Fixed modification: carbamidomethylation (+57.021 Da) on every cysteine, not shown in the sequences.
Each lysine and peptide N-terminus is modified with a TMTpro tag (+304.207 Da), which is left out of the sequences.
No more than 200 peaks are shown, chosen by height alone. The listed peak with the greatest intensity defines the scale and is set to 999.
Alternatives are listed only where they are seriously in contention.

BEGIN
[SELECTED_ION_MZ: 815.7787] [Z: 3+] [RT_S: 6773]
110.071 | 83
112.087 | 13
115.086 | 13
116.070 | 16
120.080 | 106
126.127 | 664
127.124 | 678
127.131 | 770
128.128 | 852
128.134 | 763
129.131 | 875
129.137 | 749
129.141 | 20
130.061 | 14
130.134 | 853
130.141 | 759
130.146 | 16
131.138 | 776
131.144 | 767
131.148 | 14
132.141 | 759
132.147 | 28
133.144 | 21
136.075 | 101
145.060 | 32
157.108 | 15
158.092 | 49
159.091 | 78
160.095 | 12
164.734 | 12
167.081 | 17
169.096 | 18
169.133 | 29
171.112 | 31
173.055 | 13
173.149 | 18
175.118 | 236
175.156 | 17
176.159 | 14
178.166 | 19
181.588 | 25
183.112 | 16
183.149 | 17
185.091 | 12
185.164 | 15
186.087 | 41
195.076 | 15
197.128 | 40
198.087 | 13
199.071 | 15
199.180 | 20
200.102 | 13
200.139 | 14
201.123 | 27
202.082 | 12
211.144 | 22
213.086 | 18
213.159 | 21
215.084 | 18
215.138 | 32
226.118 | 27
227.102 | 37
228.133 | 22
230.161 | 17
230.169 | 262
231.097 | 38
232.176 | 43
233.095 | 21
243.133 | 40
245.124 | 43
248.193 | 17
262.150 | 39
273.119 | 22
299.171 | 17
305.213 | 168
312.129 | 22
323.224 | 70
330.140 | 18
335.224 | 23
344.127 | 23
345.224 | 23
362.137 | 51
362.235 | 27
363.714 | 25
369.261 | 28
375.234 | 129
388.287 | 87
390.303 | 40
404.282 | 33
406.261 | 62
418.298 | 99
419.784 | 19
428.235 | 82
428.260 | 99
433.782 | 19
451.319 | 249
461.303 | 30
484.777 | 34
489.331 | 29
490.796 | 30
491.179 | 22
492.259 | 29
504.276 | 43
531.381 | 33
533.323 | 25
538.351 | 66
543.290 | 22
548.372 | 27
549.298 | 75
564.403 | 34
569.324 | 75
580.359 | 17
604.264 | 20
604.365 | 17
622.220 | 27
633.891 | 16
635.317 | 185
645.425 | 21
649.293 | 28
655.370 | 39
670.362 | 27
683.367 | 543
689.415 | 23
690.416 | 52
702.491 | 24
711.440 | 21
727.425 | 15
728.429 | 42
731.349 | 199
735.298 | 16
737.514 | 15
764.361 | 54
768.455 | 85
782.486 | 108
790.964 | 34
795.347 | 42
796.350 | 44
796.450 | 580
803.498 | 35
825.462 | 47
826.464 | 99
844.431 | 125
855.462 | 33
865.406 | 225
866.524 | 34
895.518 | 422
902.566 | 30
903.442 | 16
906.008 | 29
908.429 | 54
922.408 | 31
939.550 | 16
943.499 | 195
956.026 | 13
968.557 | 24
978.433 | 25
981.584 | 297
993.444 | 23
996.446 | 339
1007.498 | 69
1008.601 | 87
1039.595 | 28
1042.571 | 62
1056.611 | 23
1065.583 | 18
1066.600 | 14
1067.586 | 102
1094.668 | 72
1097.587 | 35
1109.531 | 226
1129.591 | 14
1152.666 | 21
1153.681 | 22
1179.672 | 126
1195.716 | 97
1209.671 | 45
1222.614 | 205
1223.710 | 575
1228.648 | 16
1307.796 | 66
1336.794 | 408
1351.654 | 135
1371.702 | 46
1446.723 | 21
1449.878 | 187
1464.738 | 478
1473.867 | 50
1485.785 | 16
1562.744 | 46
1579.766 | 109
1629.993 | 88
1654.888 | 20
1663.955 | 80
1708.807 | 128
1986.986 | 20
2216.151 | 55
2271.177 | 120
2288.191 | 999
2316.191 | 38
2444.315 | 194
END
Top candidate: KEDLELIMTEMEISR (secure, 99%)
Theoretical neutral mass: 2444.3152 Da
Precursor mass error: -0.4 ppm
Matched intensity: 62%
Bonds covered: 14 of 14
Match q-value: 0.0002
Observed mass: 2444.314 Da
Residues the ladder does not order: none
Peaks accounted for: 112.087 (R-NH3 immonium) | 126.127 (reporter ion) | 127.124 (reporter ion) | 127.131 (reporter ion) | 128.128 (reporter ion) | 128.134 (reporter ion) | 129.131 (reporter ion) | 129.137 (reporter ion) | 129.141 (reporter ion) | 130.134 (reporter ion) | 130.141 (reporter ion) | 130.146 (reporter ion) | 131.138 (reporter ion) | 131.144 (reporter ion) | 131.148 (reporter ion) | 132.141 (reporter ion) | 132.147 (reporter ion) | 133.144 (reporter ion) | 157.108 (y1-H2O+) | 158.092 (y1-NH3+) | 175.118 (y1+) | 245.124 (y2-NH3+) | 262.150 (y2+) | 305.213 (cleaved tag) | 344.127 (internal-MTE-H2O) | 362.137 (internal-MTE) | 369.261 (b1++) | 375.234 (y3+) | 433.782 (b2++) | 491.179 (internal-TEME) | 504.276 (y4+) | 635.317 (y5+) | 737.514 (b1+) | 764.361 (y6+) | 790.964 (b8++) | 865.406 (y7+) | 906.008 (b10++) | 978.433 (y8-H2O+) | 981.584 (b3+) | 996.446 (y8+) | 1094.668 (b4+) | 1109.531 (y9+) | 1195.716 (a5+) | 1222.614 (y10+) | 1223.710 (b5+) | 1336.794 (b6+) | 1351.654 (y11+) | 1446.723 (y12-H2O+) | 1449.878 (b7+) | 1464.738 (y12+) | 1562.744 (y13-NH3+) | 1579.766 (y13+) | 1663.955 (b9-H2O+) | 1708.807 (y14+)
Probably co-isolated: TYNIVLGSGQVVLGMDM(ox)GLR (3+), giving 345.224 (y3+) | 492.259 (y4+) | 569.324 (b2+) | 683.367 (b3+) | 795.347 (y7+) | 796.450 (b4+) | 895.518 (b5+) | 908.429 (y8+) | 1007.498 (y9+) | 1008.601 (b6+) | 1209.671 (b9+)

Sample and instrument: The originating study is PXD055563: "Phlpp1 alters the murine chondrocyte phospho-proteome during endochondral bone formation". The sample was sourced from Mus musculus. Conditions of this sample: material: chondrocytes; extract: total protein (unenriched); fraction: 01. Digestion was done with trypsin. Instrument of acquisition: Orbitrap Fusion Lumos.